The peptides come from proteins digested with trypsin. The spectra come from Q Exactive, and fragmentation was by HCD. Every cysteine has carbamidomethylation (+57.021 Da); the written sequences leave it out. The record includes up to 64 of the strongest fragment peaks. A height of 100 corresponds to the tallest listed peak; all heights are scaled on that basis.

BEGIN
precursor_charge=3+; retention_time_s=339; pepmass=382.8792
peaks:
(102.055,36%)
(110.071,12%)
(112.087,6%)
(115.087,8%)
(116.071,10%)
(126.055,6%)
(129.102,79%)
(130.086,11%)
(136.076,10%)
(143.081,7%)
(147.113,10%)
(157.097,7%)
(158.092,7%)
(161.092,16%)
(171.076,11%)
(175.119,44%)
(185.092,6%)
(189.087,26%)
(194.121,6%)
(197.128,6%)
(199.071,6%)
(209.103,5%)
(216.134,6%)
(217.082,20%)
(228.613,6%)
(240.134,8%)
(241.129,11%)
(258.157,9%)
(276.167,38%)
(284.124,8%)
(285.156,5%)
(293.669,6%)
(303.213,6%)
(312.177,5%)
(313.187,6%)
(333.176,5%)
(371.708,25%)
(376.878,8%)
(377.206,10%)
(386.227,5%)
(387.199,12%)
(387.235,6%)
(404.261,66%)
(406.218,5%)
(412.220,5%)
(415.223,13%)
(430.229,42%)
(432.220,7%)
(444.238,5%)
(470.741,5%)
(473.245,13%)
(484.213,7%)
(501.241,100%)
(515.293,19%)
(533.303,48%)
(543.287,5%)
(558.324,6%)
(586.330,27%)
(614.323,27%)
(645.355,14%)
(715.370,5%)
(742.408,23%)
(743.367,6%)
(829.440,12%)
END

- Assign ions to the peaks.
  y1 +R at 175.119, y2 +T at 276.167, y3 +K at 404.261, y4 +E at 533.303, b2 +TR at 258.157, b3 +E at 387.199, b4 +N at 501.241, b5 +L at 614.323, b6 +E at 743.367, y1-NH3 at 158.092, y3-NH3 at 387.235, y3-NH3++ at 194.121, y4-H2O at 515.293, b2-NH3 at 241.129, b4-NH3 at 484.213, a4 at 473.245, a5 at 586.330, a6 at 715.370, p-H2O+++ at 376.878, p-NH3+++ at 377.206, imm E at 102.055, imm R-NH3 at 112.087

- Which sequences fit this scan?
  TRENLEKTR - 99%